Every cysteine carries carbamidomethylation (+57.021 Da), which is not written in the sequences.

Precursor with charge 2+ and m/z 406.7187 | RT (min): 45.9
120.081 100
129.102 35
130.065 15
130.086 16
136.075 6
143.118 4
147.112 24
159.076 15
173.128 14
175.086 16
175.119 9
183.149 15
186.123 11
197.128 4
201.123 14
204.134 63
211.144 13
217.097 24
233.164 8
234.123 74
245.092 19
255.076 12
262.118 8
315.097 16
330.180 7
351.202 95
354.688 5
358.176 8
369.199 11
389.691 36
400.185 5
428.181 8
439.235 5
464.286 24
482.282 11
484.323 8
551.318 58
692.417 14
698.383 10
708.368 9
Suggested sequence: NFSFLGK
ID confidence: very high, 98%
PTMs: none
Calculated monoisotopic mass: 811.4228 Da
Precursor mass error: +0.0 ppm
Bond coverage: 5 of 6
Protein: Uncharacterized protein LOC116295406 (LOC116295406, A0A6P8I2E1)
Peptide ends: one end was not made by the enzyme
Order taken from the database: F4-L5
Fragment ions:
120.081 100 Imm-F
129.102 35 y1-H2O
130.065 15 n/a
130.086 16 y1-NH3
136.075 6 n/a
143.118 4 n/a
147.112 24 y1
159.076 15 n/a
173.128 14 n/a
175.086 16 n/a
175.119 9 n/a
183.149 15 n/a
186.123 11 y2-H2O
197.128 4 n/a
201.123 14 n/a
204.134 63 y2
211.144 13 n/a
217.097 24 n/a
233.164 8 n/a
234.123 74 a2
245.092 19 b2-NH3
255.076 12 n/a
262.118 8 b2
315.097 16 n/a
330.180 7 n/a
351.202 95 n/a
354.688 5 n/a
358.176 8 n/a
369.199 11 n/a
389.691 36 n/a
400.185 5 n/a
428.181 8 n/a
439.235 5 n/a
464.286 24 y4
482.282 11 n/a
484.323 8 n/a
551.318 58 y5
692.417 14 n/a
698.383 10 y6
708.368 9 n/a

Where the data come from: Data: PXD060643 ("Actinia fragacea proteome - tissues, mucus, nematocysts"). The sample originates from Actinia fragacea. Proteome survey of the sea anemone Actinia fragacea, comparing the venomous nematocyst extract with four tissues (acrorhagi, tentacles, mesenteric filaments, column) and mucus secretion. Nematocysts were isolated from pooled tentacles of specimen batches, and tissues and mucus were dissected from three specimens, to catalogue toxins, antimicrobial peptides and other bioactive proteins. The sample: extract: SDT buffer protein extract, trypsin digest. Proteolysis was carried out with trypsin. What were the spectra measured on? Q Exactive HF.